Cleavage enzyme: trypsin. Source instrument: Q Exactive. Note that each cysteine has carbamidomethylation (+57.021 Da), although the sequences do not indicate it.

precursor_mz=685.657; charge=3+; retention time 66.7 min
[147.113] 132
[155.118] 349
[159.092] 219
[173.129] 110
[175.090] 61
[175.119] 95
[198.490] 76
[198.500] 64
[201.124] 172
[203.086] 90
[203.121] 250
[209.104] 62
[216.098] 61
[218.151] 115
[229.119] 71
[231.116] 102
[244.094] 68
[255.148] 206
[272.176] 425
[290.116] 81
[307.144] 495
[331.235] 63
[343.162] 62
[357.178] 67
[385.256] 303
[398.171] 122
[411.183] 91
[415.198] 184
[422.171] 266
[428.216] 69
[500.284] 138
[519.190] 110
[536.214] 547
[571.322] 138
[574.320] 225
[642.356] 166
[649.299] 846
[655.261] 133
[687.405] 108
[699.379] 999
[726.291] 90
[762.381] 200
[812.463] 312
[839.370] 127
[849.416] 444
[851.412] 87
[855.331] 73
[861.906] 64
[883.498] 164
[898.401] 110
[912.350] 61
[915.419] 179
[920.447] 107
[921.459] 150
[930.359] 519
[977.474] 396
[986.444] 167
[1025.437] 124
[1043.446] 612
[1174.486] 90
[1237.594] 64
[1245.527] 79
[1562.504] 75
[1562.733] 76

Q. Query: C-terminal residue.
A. K (lysine).

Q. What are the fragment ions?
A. y1 147.113, W immonium 159.092, int(GAS) 216.098, a2 272.176, y2-NH3 290.116, y2 307.144, int(LND) 343.162, b3 415.198, y3 422.171, y4-NH3 519.190, y4 536.214, y5 649.299, y6 762.381, y7 849.416, b8-NH3 898.401, b8 915.419, y8 920.447, y9 977.474

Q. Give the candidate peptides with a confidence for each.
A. WIDLSEGNYGASLLNDCK (99%)
Likely also present: EWMHASMGIMALGAADIPR (3+), giving y1 175.119, y3 385.256, y4 500.284, y5 571.322, y6 642.356, y7 699.379, y8 812.463, y9 883.498, b8 930.359, b9 1043.446, b10 1174.486, b11 1245.527